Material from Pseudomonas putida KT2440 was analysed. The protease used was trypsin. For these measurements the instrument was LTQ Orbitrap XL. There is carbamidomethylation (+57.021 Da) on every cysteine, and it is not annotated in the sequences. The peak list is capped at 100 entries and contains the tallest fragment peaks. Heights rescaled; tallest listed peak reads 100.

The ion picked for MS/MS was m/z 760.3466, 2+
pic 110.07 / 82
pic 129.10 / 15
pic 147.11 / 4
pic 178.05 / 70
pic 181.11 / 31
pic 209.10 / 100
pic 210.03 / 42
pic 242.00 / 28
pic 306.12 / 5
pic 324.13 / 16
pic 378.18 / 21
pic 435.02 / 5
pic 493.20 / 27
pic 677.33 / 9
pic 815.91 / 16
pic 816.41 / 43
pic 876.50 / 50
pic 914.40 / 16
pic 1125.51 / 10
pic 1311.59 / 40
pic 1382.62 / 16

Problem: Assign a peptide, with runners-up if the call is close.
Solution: HADAGYDIAIDCAK - high

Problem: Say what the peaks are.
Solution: {"209.10": "b2", "110.07": "immonium H", "1311.59": "y12", "181.11": "a2", "493.20": "y4", "378.18": "y3", "324.13": "b3", "914.40": "b9", "1382.62": "y13", "129.10": "y1-18", "1125.51": "y10", "677.33": "y6", "306.12": "b3-18", "147.11": "y1"}

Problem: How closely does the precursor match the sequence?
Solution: Referenced to the computed m/z of 760.3459, the error is +0.9 ppm.

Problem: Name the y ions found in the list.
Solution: y1, y3, y4, y6, y10, y12 and y13.